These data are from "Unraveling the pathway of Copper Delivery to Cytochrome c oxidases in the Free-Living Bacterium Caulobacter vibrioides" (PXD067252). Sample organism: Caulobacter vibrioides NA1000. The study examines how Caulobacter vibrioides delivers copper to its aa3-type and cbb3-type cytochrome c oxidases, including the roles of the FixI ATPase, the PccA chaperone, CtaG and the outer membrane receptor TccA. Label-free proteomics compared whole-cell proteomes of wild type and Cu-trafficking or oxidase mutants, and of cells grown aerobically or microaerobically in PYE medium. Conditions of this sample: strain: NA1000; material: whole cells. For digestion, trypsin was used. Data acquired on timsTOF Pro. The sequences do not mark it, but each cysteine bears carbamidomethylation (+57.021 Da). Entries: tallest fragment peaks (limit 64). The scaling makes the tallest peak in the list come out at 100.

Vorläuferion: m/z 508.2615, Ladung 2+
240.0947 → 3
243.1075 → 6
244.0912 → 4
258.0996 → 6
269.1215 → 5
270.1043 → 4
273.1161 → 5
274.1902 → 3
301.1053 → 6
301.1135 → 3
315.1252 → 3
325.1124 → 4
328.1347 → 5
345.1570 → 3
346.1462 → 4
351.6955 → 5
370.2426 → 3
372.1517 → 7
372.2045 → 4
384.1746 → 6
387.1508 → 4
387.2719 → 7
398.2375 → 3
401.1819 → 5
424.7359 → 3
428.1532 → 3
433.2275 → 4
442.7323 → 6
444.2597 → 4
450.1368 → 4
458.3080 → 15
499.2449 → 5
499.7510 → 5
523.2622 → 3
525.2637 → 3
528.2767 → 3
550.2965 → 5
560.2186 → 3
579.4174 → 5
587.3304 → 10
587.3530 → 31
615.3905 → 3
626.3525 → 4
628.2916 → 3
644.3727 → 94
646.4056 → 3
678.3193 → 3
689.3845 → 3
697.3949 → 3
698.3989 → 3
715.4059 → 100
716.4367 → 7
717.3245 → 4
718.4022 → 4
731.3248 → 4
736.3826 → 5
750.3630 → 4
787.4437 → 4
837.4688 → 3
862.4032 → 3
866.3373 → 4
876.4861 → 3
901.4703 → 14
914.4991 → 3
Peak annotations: 274.1902 y2+ | 387.2719 y3+ | 458.3080 y4+ | 587.3530 y5+ | 644.3727 y6+ | 715.4059 y7+ | 901.4703 y9+ | 301.1135 b4+ | 372.1517 b5+ | 370.2426 y3-NH3+ | 626.3525 y6-H2O+ | 697.3949 y7-H2O+ | 442.7323 y9-NH3++ | 499.7510 p-NH3++ | 244.0912 internal-GGE | 387.1508 internal-EAGE
Match: GGGEAGEALVR
Conf.: firm
Mods: none
Precursor error: -1.0 ppm
Explained intensity: 60%
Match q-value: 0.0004
From protein: N-succinylglutamate 5-semialdehyde dehydrogenase 1 (astD1, Q9AAL5)
Residues: 188-198
Species: Caulobacter vibrioides
Specificity: one end was not made by the enzyme
Order taken from the database: G3-E4, V10-R11